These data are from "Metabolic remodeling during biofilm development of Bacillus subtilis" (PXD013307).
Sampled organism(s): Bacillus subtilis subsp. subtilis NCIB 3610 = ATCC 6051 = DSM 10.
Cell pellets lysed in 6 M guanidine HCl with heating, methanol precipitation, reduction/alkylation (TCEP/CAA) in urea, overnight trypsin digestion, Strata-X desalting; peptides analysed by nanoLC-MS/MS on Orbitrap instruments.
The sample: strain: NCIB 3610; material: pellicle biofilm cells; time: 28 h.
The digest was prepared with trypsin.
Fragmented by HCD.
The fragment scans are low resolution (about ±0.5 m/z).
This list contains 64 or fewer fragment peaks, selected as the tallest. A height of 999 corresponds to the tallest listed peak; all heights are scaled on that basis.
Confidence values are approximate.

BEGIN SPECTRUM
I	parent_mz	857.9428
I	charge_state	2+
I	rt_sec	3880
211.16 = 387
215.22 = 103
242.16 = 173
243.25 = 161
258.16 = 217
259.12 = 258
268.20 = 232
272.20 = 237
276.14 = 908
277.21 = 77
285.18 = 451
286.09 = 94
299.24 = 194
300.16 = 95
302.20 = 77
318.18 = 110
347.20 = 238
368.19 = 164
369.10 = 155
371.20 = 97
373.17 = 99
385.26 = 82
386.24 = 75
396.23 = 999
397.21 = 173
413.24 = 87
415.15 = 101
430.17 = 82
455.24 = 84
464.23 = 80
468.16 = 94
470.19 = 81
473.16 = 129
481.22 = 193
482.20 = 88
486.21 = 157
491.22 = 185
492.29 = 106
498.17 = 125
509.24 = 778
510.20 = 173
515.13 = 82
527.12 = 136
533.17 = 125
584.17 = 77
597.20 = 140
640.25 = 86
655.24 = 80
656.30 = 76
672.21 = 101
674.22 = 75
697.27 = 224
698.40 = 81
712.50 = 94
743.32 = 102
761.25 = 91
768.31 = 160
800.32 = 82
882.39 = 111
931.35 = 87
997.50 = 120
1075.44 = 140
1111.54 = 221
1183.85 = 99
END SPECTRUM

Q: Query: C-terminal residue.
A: L/I (leucine or isoleucine).

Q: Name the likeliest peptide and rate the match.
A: FQAGELDWAGLPLGQL - 0.99

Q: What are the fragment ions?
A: 430.17 y4, 527.12 y5, 640.25 y6, 697.27 y7, 768.31 y8, 276.14 b2, 347.20 b3, 533.17 b5, 761.25 b7, 1075.44 b10, 242.16 y2-H2O, 413.24 y4-NH3, 509.24 y5-H2O, 258.16 b2-H2O, 259.12 b2-NH3, 515.13 b5-H2O, 743.32 b7-H2O, 510.20 y5-H2O iso1, 698.40 y7 iso1

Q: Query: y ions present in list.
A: y4, y5, y6, y7 and y8.

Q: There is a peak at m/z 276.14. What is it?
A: The ion at m/z 276.14 is b2, corresponding to the first 2 residues (FQ), charge 1+.

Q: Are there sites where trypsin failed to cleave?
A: It has none.